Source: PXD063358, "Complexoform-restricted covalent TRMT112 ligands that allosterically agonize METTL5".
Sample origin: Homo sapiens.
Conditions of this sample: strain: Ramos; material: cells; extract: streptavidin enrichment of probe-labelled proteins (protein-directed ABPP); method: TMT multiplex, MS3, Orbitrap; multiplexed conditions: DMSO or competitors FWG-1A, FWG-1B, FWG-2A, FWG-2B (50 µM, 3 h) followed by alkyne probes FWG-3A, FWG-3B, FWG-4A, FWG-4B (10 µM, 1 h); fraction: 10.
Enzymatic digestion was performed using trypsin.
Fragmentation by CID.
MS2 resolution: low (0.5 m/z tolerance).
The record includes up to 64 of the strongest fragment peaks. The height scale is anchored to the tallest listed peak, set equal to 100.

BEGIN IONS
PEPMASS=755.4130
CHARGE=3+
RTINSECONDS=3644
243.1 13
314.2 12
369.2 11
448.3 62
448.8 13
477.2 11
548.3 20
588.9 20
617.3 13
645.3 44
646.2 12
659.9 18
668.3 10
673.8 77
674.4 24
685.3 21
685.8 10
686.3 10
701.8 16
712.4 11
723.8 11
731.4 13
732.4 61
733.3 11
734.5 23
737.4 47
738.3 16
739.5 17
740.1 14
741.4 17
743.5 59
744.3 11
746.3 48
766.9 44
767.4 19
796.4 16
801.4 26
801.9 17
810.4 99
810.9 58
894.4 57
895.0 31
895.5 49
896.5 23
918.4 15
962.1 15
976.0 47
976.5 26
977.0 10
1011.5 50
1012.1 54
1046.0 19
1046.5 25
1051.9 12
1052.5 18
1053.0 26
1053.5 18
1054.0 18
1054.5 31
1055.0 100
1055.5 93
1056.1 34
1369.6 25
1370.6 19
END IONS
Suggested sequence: (+304.21)-K(+304.21)ASPPSGLWSPAYASH (confident)
PTMs: a TMTpro tag on the N-terminus and a TMTpro tag on K1
Chemical formula: C92[13C]14H160N22[15N]4O28
Monoisotopic mass: 2263.2246 Da
Precursor error: -3.3 ppm
Protein match: Nuclear pore membrane glycoprotein 210 (NUP210, Q8TEM1)
Protein positions: 1872-1887
Precursor neutral mass: 2263.217 Da
Order not fixed by the main ion series: A2-S3, P4-S6
Ion assignments: [(243.1, "y2"), (314.2, "y3"), (369.2, "b1^2"), (448.3, "b3^2"), (477.2, "y4"), (548.3, "y5"), (588.9, "b6^2"), (617.3, "b7^2"), (645.3, "y6"), (646.2, "y6 13C"), (673.8, "b8^2"), (685.3, "y13^2"), (732.4, "y7"), (733.3, "y7 13C"), (737.4, "b1"), (738.3, "b1 13C"), (766.9, "b9^2"), (801.4, "b10-18^2"), (810.4, "b10^2"), (894.4, "b12^2"), (918.4, "y8"), (976.0, "b13^2"), (1011.5, "b14^2"), (1055.0, "b15^2"), (1369.6, "y13"), (1370.6, "y13 13C")]